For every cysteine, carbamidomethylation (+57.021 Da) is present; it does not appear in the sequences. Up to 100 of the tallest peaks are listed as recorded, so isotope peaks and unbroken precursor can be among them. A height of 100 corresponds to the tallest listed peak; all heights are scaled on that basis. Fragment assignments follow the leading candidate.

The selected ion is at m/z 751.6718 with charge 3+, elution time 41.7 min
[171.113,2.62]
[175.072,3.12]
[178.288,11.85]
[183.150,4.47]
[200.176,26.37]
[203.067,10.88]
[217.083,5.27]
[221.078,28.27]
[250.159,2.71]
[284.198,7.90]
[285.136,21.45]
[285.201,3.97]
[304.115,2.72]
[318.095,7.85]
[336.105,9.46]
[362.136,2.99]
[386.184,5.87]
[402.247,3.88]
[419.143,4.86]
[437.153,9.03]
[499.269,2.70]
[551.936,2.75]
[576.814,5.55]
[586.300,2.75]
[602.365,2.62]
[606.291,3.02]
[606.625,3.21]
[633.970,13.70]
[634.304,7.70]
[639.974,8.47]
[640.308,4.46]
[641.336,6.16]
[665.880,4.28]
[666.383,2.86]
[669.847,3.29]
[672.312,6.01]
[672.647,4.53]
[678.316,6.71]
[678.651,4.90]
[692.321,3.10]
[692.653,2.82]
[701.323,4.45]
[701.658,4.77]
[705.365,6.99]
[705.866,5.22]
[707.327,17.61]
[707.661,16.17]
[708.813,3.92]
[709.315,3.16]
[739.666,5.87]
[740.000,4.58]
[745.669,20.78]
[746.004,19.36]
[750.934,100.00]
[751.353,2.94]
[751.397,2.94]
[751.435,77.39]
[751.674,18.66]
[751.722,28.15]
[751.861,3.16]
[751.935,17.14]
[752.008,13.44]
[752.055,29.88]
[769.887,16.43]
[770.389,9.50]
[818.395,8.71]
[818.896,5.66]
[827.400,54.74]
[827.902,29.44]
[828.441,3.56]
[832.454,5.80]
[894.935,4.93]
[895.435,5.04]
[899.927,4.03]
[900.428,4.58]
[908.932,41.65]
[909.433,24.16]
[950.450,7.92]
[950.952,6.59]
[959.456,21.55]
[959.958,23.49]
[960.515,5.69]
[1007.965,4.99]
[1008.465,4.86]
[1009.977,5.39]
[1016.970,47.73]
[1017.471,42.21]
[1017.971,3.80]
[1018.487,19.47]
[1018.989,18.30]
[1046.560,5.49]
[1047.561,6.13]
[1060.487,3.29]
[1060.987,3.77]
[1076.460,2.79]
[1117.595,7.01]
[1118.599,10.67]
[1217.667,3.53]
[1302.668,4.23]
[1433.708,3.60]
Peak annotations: [(221.078, "y2 +SD"), (336.105, "y3 +D"), (437.153, "y4 +T"), (285.136, "b2 +FH"), (386.184, "b3 +T"), (499.269, "b4 +L"), (586.300, "b5 +S"), (828.441, "b8 +GGK"), (576.814, "b11++ +PQV"), (641.336, "b12++ +E"), (669.847, "b13++ +G"), (705.365, "b14++ +A"), (769.887, "b15++ +E"), (827.400, "b16++ +D"), (908.932, "b17++ +Y"), (959.456, "b18++ +T"), (1016.970, "b19++ +D"), (1060.487, "b20++ +S"), (203.067, "y2-H2O"), (318.095, "y3-H2O"), (419.143, "y4-H2O"), (818.395, "b16-H2O++"), (899.927, "b17-H2O++"), (950.450, "b18-H2O++"), (1007.965, "b19-H2O++"), (745.669, "p-H2O+++"), (751.674, "p+++"), (217.083, "internal-TD"), (304.115, "internal-TDS"), (705.866, "b14++ M+1"), (746.004, "p-H2O+++ M+1"), (770.389, "b15++ M+1"), (818.896, "b16-H2O++ M+1"), (827.902, "b16++ M+1"), (900.428, "b17-H2O++ M+1"), (909.433, "b17++ M+1"), (950.952, "b18-H2O++ M+1"), (959.958, "b18++ M+1"), (1008.465, "b19-H2O++ M+1"), (1017.471, "b19++ M+1"), (1017.971, "b19++ M+2"), (1060.987, "b20++ M+1")]
Leading candidate: FHTLSGGKPQVEGAEDYTDSD [0.99]
Modifications: none
Monoisotopic mass: 2251.9869 Da
Precursor error: +2.9 ppm
From protein: Macrodomain Ori protein (maoP, P0ADN4)
Species: Escherichia coli
Peptide ends: one end was not made by the enzyme
Order taken from the database: F1-H2, G6-K8, P9-V11

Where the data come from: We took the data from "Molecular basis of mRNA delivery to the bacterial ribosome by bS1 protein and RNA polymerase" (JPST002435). Organism(s): Escherichia coli. Protease for the digest: trypsin. Fragmentation by HCD; spectra measured on Orbitrap Fusion Lumos.